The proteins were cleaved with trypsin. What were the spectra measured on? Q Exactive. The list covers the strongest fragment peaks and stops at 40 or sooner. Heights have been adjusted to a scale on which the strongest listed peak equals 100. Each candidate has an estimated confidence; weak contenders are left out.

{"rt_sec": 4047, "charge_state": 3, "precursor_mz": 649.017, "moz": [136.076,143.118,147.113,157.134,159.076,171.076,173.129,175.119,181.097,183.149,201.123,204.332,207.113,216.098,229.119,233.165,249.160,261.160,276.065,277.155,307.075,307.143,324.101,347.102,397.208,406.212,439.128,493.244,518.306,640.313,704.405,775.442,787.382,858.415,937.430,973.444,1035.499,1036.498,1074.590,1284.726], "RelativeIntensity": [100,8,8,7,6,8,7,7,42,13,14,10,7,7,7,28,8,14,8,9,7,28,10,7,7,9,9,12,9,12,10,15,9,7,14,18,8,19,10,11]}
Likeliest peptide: ASNTSSLPIGEIASVTNRK (probable, 90%)
Modifications: none
Monoisotopic mass: 1944.0276 Da
Matched intensity: 13%
Termini: one end was not made by the enzyme
Annotation: y1 = 147.113; y4 = 518.306; y6 = 704.405; y7 = 775.442; y10 = 1074.590; y12 = 1284.726; b2 = 159.076